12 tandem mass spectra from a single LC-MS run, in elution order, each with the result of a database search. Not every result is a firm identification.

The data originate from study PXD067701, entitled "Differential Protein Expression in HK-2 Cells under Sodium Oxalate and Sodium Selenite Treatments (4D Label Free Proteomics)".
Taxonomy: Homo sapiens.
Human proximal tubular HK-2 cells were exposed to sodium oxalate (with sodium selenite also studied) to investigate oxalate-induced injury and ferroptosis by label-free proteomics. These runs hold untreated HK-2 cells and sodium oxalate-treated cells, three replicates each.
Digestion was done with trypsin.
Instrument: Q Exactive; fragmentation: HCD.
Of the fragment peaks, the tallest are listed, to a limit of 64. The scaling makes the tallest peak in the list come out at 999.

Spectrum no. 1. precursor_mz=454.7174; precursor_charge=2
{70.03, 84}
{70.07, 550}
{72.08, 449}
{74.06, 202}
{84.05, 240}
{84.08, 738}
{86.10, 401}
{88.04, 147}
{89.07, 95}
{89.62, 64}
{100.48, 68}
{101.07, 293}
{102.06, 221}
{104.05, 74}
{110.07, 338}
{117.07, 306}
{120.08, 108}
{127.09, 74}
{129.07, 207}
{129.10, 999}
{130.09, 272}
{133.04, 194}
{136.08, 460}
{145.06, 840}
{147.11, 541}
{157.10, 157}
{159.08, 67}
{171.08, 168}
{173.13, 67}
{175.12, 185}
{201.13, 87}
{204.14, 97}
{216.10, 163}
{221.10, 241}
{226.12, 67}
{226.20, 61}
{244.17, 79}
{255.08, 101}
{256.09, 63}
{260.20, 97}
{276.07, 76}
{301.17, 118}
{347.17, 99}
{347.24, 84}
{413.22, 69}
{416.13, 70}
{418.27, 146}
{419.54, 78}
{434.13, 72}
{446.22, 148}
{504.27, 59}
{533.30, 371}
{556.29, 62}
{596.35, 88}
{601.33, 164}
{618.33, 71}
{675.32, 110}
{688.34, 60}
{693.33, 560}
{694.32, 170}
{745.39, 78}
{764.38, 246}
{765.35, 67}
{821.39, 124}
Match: SGAC[Carbamidomethyl]DASIK - 0.99
Ions assigned: 84.08 immonium K-NH3, 86.10 immonium L/I, 88.04 immonium D, 117.07 a2, 129.10 y1-H2O, 130.09 y1-NH3, 133.04 immonium C(cam), 145.06 b2, 147.11 y1, 201.13 y4-NH3^2, 216.10 b3, 260.20 y2, 347.17 y6^2, 418.27 y4, 533.30 y5, 675.32 y6-H2O, 693.33 y6, 764.38 y7, 821.39 y8

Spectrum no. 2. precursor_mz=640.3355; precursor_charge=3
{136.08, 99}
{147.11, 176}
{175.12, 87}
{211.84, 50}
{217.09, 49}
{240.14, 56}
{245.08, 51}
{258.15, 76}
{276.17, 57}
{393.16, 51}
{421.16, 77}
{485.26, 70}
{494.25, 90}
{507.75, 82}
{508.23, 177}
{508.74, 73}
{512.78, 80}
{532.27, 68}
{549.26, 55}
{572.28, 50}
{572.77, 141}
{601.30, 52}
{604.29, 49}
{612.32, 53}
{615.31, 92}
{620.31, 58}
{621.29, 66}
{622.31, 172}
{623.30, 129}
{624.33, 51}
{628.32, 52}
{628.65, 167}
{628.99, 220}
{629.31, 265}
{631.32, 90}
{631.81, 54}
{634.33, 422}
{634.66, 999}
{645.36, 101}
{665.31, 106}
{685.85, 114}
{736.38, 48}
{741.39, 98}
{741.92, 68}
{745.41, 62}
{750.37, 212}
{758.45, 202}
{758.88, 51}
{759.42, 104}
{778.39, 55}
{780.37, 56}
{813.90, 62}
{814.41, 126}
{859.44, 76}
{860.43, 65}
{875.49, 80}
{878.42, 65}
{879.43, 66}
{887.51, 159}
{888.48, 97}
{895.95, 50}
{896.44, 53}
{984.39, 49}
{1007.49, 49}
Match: QGDHSLKEHELLEQQK - 0.99
Ions assigned: 147.11 y1, 258.15 y2-NH3, 507.75 b9-H2O^2, 508.23 b9-NH3^2, 512.78 y8^2, 532.27 y4, 572.28 b10-H2O^2, 628.32 y5-NH3, 629.31 b11-NH3^2, 634.33 prec-H2O^3, 634.66 prec-NH3^3, 645.36 y5, 685.85 b12-NH3^2, 741.39 y12^2, 750.37 b13-NH3^2, 758.45 y6, 758.88 b13^2, 813.90 b14-H2O^2, 814.41 b14-NH3^2, 878.42 b15-NH3^2, 887.51 y7, 895.95 y15^2

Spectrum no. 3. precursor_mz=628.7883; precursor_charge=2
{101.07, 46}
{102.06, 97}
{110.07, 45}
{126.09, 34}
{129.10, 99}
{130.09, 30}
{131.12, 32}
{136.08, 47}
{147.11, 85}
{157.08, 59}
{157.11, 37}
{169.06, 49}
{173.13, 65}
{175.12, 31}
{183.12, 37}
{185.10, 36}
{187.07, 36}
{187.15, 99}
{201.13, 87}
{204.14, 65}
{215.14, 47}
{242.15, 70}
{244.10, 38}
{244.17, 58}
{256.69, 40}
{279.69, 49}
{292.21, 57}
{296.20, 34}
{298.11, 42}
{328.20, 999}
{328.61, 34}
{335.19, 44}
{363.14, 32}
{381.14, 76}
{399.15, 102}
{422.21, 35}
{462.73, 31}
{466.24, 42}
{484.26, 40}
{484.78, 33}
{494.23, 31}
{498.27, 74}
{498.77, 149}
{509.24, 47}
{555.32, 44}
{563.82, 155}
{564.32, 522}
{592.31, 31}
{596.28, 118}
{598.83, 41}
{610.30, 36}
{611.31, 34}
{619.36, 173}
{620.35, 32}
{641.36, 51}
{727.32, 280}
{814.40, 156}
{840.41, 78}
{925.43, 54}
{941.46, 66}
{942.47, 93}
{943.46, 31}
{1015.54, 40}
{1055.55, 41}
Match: EGETIMSSSMGK - 0.99
Ions assigned: 102.06 a1, 129.10 y1-H2O, 130.09 y1-NH3, 147.11 y1, 169.06 b2-H2O, 187.07 b2, 204.14 y2, 298.11 b3-H2O, 399.15 b4-H2O, 422.21 y4, 509.24 y5, 596.28 y6, 727.32 y7, 840.41 y8, 941.46 y9

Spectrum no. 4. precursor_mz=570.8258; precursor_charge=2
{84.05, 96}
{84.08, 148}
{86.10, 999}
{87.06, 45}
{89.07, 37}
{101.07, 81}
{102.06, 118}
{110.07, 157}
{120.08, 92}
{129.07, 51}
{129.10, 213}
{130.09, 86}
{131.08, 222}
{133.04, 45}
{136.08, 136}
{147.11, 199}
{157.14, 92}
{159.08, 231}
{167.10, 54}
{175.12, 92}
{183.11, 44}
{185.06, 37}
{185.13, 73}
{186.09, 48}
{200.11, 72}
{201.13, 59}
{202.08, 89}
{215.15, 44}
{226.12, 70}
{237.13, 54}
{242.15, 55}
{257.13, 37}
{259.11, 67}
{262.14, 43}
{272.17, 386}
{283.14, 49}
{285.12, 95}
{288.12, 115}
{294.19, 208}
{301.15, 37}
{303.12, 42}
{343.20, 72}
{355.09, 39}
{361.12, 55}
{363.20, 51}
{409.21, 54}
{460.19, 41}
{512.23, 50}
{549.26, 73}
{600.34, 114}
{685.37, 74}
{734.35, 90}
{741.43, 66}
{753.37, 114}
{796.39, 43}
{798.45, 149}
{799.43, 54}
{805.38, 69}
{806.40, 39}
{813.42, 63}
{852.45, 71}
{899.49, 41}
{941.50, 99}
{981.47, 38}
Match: AGITPTPLGEGK - 0.60; or other - 0.40
Ions assigned: 84.05 immonium E-H2O, 84.08 immonium K-NH3, 86.10 immonium L/I, 101.07 a2, 102.06 immonium E, 129.07 b2, 129.10 y1-H2O, 130.09 y1-NH3, 147.11 y1, 242.15 b3, 343.20 b4, 600.34 y6, 798.45 y8, 899.49 y9

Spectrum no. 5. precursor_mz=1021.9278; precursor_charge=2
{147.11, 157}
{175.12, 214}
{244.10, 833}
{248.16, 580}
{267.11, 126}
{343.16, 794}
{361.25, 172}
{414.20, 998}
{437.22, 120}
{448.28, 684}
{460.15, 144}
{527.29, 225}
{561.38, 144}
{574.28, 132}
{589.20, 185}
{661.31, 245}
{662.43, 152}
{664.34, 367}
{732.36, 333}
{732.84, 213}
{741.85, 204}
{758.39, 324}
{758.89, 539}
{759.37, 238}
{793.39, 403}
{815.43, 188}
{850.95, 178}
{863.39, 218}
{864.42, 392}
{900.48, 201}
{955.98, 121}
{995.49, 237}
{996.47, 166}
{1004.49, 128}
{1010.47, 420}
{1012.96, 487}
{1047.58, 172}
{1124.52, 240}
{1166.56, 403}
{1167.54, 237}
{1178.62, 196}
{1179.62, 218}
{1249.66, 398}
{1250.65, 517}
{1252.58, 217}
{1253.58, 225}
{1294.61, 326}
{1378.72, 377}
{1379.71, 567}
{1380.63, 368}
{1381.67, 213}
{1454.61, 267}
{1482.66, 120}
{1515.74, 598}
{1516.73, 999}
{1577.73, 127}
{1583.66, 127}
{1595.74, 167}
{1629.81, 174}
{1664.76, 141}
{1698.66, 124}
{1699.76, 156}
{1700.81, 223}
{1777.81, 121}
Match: C[Carbamidomethyl]PSDEC[Carbamidomethyl]GAGVFMASHFDR - 0.99
Ions assigned: 175.12 y1, 437.22 y3, 460.15 b4, 574.28 y4, 589.20 b5, 661.31 y5, 732.36 y6, 863.39 y7, 1010.47 y8, 1166.56 y10, 1294.61 y12, 1454.61 y13, 1583.66 y14

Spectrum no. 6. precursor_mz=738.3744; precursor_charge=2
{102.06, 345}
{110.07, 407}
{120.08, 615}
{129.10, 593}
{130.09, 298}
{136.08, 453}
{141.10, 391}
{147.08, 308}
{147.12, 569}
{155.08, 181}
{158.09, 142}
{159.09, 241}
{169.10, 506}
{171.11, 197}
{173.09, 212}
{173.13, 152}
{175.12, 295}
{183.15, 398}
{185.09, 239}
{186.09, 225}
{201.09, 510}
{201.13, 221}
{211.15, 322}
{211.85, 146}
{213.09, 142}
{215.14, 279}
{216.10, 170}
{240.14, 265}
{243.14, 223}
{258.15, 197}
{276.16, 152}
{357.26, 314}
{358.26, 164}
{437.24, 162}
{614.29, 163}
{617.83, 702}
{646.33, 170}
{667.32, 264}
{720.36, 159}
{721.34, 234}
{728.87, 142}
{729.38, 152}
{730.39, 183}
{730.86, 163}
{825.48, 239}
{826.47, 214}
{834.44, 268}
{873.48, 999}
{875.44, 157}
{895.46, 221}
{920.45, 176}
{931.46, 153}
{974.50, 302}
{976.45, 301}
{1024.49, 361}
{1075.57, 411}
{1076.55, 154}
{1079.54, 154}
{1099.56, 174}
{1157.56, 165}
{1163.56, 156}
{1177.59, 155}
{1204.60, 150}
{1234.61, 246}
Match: EAAETTPMWQALK - 0.85; or other - 0.15
Ions assigned: 102.06 a1, 129.10 y1-H2O, 130.09 y1-NH3, 159.09 immonium W, 173.09 a2, 201.09 b2, 437.24 y7^2, 873.48 y7, 974.50 y8, 1075.57 y9, 1204.60 y10

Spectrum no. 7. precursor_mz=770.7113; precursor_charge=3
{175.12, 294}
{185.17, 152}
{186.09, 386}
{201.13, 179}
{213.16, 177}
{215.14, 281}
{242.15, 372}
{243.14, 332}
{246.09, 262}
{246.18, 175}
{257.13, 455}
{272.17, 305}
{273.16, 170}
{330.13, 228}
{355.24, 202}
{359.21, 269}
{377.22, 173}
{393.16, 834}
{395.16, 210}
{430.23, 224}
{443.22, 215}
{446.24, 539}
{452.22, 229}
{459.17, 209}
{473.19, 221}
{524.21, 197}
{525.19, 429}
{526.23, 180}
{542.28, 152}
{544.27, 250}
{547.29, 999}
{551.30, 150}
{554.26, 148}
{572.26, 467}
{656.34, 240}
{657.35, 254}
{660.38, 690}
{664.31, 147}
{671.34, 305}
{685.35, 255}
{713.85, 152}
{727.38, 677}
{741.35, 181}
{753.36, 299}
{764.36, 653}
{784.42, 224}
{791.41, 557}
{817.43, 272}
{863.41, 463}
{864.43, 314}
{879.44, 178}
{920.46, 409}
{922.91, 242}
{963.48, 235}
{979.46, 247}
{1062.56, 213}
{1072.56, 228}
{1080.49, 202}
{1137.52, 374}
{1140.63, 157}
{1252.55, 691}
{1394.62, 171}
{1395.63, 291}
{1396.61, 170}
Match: QGPGDRSPSPSAPSC[Carbamidomethyl]PGVGASSPR at M+2 - 0.70; or other - 0.30
Ions assigned: 175.12 y1, 186.09 b2, 272.17 y2, 359.21 y3, 446.24 y4, 656.34 y7-NH3, 657.35 y7-NH3 isotope, 713.85 y15^2, 764.36 prec-NH3^3, 979.46 b10, 1137.52 b12

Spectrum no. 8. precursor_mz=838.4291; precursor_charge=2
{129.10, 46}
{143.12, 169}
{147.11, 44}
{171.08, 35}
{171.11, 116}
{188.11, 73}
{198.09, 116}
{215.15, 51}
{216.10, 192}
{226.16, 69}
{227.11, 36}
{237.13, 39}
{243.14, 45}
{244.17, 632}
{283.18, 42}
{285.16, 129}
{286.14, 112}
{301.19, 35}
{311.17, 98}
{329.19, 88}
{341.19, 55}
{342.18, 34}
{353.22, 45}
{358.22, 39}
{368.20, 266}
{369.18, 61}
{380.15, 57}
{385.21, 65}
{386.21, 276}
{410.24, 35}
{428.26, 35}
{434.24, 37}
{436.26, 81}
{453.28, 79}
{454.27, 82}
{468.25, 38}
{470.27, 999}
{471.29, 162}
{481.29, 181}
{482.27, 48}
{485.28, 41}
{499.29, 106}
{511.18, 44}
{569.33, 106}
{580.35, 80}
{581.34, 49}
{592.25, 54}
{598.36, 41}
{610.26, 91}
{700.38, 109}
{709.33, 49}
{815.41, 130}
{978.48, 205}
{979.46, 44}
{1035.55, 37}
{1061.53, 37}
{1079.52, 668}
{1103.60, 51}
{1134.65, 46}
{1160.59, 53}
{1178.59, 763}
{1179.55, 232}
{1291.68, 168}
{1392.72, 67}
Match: no peptide assigned

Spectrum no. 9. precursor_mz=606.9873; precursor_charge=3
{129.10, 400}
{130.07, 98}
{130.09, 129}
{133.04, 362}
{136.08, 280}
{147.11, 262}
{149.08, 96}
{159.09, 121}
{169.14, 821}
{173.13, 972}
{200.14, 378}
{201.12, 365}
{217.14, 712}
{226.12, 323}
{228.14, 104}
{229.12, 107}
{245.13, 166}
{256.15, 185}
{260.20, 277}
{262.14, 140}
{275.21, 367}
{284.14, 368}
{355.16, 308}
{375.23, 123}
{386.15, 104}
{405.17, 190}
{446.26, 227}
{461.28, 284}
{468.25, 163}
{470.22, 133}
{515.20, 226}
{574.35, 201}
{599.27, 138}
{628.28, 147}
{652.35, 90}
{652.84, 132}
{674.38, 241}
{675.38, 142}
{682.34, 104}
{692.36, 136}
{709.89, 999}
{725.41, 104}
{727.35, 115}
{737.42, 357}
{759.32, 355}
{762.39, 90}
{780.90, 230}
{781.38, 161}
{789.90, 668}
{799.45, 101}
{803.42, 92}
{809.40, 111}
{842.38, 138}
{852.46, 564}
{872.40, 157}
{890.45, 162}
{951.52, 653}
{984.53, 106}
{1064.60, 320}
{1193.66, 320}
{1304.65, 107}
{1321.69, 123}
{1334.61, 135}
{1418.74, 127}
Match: DVDAPDIDIHGPDAKLK - 0.55; or other - 0.45
Ions assigned: 129.10 y1-H2O, 130.09 y1-NH3, 147.11 y1, 260.20 y2, 574.35 y5, 652.35 y12-H2O^2, 652.84 y12-NH3^2, 709.89 y13^2, 852.46 y16^2, 1321.69 y12, 1418.74 y13

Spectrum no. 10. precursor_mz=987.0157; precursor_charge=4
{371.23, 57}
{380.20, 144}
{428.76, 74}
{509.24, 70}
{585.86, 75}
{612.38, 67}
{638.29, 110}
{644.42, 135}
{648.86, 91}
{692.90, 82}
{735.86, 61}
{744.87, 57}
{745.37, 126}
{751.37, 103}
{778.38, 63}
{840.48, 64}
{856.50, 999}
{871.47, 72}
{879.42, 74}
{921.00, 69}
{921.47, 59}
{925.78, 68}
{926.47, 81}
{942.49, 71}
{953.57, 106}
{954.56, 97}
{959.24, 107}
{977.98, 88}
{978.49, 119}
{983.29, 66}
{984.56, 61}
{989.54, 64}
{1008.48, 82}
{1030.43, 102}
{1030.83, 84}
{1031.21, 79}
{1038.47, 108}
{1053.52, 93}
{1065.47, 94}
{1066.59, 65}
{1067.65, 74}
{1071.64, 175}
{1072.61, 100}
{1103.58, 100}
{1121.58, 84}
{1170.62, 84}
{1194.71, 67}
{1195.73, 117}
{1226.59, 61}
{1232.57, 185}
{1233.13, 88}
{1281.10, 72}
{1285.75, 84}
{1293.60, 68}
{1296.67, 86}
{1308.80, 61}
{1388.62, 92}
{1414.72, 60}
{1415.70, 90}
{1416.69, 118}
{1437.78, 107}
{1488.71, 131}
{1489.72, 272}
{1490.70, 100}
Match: LHEEEIQELQAQIQEQHVQIDVDVSKPDLTAALR and a sodium ion in place of a proton (+21.982 Da), position not fixed by the fragments - 0.40; or other - 0.60
Ions assigned: 380.20 b3, 428.76 y8^2, 509.24 b4, 585.86 y11^2, 638.29 b5, 644.42 y6, 692.90 y13^2, 735.86 b12^2, 751.37 b6, 778.38 b19^3, 856.50 y8, 879.42 b7, 925.78 b23^3, 1030.43 b8, 1053.52 b17^2, 1071.64 y10, 1281.10 b21^2

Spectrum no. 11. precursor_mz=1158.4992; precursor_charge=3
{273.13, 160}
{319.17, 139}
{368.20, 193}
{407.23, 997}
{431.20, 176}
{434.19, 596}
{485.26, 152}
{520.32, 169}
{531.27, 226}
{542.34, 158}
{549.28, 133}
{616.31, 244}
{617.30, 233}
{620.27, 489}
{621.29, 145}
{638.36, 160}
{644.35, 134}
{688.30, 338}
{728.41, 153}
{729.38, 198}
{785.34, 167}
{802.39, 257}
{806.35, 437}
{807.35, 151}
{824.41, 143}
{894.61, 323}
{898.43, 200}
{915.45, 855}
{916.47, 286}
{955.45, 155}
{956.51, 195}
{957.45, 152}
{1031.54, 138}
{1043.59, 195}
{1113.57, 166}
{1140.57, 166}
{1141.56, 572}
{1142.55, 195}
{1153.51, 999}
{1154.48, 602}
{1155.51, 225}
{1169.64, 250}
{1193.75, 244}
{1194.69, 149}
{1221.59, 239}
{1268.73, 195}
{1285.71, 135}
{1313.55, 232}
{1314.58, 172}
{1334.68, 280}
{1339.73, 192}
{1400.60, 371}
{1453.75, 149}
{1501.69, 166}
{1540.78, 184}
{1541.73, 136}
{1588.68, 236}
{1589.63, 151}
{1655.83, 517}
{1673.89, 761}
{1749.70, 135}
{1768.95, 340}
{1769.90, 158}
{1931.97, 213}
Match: EKLDGLYEC[Carbamidomethyl]ILC[Carbamidomethyl]AC[Carbamidomethyl]C[Carbamidomethyl]STSC[Carbamidomethyl]PSYWWN[Deamidated]GDK - 0.90
Ions assigned: 319.17 y3, 434.19 y4, 620.27 y5, 638.36 b6-H2O, 806.35 y6, 1153.51 y9, 1221.59 b10, 1313.55 y10, 1334.68 b11, 1400.60 y11, 1588.68 y13

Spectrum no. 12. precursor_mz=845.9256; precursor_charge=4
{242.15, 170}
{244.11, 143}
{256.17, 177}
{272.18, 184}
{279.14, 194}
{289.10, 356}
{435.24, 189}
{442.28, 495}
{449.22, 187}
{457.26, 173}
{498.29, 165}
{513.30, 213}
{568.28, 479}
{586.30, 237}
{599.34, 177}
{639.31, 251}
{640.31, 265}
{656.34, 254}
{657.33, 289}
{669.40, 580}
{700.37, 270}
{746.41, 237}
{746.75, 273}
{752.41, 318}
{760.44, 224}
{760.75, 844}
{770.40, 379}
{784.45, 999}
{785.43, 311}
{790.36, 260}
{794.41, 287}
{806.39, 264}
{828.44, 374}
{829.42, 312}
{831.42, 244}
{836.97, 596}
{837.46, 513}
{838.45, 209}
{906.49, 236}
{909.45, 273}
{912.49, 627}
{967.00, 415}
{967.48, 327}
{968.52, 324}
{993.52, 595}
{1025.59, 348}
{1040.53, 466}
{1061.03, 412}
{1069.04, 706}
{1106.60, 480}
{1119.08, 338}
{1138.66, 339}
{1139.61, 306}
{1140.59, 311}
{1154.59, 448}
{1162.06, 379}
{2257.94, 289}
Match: ETGANLAIC[Carbamidomethyl]QWGFDDEANHLLLQN[Deamidated]NLPAVR - 0.75; or ETGANLAIC[Carbamidomethyl]QWGFDDEANHLLLQ[Deamidated]NNLPAVR - 0.10; or other - 0.15
The site of the modification is ambiguous.
Ions assigned for the first candidate: 442.28 y4, 568.28 b6-H2O, 639.31 b7-H2O, 640.31 b7-NH3, 657.33 b7, 669.40 y6, 752.41 b8-H2O, 770.40 b8, 912.49 y8, 967.00 y17^2, 1040.53 y18^2, 1069.04 y19^2, 1138.66 y10, 1162.06 y20^2